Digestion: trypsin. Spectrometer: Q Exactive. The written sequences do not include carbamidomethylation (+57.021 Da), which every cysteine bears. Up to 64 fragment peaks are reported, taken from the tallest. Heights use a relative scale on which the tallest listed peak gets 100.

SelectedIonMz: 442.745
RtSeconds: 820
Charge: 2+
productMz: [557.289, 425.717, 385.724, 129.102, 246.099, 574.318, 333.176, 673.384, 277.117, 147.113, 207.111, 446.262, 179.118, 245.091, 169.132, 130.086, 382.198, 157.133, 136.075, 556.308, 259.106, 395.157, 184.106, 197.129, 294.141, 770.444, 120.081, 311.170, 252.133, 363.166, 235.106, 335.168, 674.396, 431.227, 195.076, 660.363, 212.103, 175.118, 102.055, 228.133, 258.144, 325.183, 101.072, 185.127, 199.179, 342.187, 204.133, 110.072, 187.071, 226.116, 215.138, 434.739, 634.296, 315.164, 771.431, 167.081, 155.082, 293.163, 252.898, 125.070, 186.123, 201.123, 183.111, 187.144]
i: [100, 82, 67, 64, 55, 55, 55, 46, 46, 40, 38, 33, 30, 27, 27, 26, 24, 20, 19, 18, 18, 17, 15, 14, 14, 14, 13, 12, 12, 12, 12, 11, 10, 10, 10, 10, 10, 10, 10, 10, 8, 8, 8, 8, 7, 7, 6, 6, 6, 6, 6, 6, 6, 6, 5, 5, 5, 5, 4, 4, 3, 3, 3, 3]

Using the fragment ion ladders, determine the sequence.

Given a precursor m/z of 442.745 and a charge of 2+, the neutral mass equals 883.475 Da.

From the C-terminus, the y series, with water plus one proton (19.018) as its origin:
y1 147.113: +128.095 = K
y 333.176: +186.063 = a gap that could be W, or A + D, or E + G
y 446.262: +113.086 = L/I
y 574.318: +128.056 = Q
y 673.384: +99.066 = V
y 770.444: +97.060 = P
From the final y ion to the full peptide (MH+): 114.04 = N

b series read N-terminus first; origin at a proton (1.007):
b2 212.103: +211.096 = a gap that could be N + P
b3 311.170: +99.067 = V

Combined: NPVQL{186.063}K. These steps give only the mass of each gap. Read L as L or I.

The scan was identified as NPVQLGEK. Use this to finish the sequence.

The gap of 186.063 is GE, calculated 186.064.
Total: 883.476 Da calculated, 883.475 Da from the precursor.

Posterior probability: 0.99
Peaks accounted for:
- y5-NH3, 557.289
- y7^2, 385.724
- y1-H2O, 129.102
- y5, 574.318
- y3, 333.176
- y6, 673.384
- y1, 147.113
- y4, 446.262
- internal-PV-CO, 169.132
- y1-NH3, 130.086
- y5-H2O, 556.308
- a2, 184.106
- internal-PV, 197.129
- b3-NH3, 294.141
- y7, 770.444
- b3, 311.170
- b2-NH3, 195.076
- b2, 212.103
- imm. E, 102.055
- internal-VQ, 228.133
- y2-H2O, 258.144
- imm. Q, 101.072
- internal-GE, 187.071
- y3-H2O, 315.164
- b3-H2O, 293.163